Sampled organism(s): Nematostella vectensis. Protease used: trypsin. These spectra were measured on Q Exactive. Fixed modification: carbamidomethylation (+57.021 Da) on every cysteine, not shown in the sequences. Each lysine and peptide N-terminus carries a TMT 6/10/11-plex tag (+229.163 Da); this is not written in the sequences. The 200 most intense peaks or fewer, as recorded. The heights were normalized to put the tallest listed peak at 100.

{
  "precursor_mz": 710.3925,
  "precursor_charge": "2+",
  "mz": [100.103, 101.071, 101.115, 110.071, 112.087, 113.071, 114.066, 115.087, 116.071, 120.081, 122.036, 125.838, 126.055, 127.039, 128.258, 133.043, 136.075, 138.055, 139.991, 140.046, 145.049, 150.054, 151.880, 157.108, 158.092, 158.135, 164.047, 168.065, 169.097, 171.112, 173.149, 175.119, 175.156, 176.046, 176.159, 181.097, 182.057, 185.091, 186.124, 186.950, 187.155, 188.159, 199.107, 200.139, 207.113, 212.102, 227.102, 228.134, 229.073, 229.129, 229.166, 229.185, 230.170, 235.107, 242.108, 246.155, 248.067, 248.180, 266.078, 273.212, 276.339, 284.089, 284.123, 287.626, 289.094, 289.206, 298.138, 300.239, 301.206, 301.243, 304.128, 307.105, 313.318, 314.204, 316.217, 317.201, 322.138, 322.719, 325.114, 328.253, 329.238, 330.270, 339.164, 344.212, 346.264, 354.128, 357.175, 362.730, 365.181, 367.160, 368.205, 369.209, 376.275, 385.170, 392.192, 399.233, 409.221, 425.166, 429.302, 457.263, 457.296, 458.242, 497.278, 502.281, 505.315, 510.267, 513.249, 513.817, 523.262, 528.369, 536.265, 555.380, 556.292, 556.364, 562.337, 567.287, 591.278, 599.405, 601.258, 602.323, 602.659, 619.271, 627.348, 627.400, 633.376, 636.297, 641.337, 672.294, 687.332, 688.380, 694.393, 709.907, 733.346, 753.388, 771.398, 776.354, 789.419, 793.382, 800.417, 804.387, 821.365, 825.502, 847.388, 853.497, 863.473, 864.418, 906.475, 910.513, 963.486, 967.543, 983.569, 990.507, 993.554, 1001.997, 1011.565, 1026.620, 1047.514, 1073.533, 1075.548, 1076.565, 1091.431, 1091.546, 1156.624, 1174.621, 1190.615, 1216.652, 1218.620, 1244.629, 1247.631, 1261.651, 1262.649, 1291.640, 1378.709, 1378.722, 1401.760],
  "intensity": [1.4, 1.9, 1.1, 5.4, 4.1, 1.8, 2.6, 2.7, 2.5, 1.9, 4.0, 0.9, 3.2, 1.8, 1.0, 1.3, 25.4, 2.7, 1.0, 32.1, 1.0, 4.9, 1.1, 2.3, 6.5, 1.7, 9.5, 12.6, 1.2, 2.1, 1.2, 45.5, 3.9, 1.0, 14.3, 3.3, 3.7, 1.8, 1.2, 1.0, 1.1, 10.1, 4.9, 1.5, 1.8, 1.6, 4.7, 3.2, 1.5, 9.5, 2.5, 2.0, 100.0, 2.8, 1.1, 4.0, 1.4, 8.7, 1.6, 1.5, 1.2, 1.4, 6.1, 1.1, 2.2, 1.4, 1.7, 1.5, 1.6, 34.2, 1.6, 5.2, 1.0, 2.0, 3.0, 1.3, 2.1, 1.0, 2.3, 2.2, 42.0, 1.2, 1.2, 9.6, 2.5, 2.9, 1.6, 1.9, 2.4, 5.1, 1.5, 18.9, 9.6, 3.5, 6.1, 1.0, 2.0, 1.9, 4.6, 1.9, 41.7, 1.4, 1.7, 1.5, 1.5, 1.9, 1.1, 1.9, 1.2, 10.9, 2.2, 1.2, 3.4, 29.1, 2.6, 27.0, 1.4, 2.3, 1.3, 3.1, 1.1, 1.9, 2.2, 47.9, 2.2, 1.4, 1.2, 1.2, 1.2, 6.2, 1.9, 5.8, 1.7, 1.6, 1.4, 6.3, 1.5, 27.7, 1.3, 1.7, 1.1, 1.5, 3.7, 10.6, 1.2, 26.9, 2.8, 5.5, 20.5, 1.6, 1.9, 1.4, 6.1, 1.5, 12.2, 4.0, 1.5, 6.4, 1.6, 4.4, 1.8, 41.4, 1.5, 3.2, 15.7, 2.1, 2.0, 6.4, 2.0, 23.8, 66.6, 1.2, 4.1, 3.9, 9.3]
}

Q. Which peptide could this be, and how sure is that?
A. VQVAPEGTYAR
Confidence: 99%
Alternatives: none

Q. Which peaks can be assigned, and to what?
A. 101.071 (immonium Q) | 112.087 (immonium R-NH3) | 136.075 (immonium Y) | 157.108 (y1-H2O) | 158.092 (y1-NH3) | 169.097 (internal AP) | 171.112 (internal VA) | 175.119 (y1) | 199.107 (internal PE-CO) | 200.139 (internal QV-CO) | 207.113 (internal YA-CO) | 227.102 (internal PE) | 228.134 (internal QV) | 229.129 (y2-NH3) | 230.170 (whole tag) | 235.107 (internal YA) | 246.155 (y2) | 284.123 (internal PEG) | 298.138 (internal APE) | 301.243 (a1) | 304.128 (internal GTY-H2O) | 322.138 (internal GTY) | 329.238 (b1) | 385.170 (internal PEGT) | 392.192 (y3-NH3) | 409.221 (y3) | 429.302 (a2) | 457.296 (b2) | 510.267 (y4) | 528.369 (a3) | 556.364 (b3) | 567.287 (y5) | 599.405 (a4) | 619.271 (internal PEGTYA) | 627.400 (b4) | 776.354 (y7-NH3) | 793.382 (y7) | 825.502 (a6) | 847.388 (y8-NH3) | 853.497 (b6) | 864.418 (y8) | 910.513 (b7) | 963.486 (y9) | 983.569 (a8) | 993.554 (b8-H2O) | 1011.565 (b8) | 1073.533 (y10-H2O) | 1091.546 (y10) | 1156.624 (b9-H2O) | 1174.621 (b9)

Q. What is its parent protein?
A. Mitochondrial carrier protein (NEMVEDRAFT_v1g173246, A7SQM9), residues 237 to 247.

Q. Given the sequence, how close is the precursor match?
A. m/z calculated: 710.3933. Resulting error: -1.1 ppm.

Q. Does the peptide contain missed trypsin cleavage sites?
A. There are none.

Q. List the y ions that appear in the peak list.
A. y1, y2, y3, y4, y5, y7, y8, y9 and y10.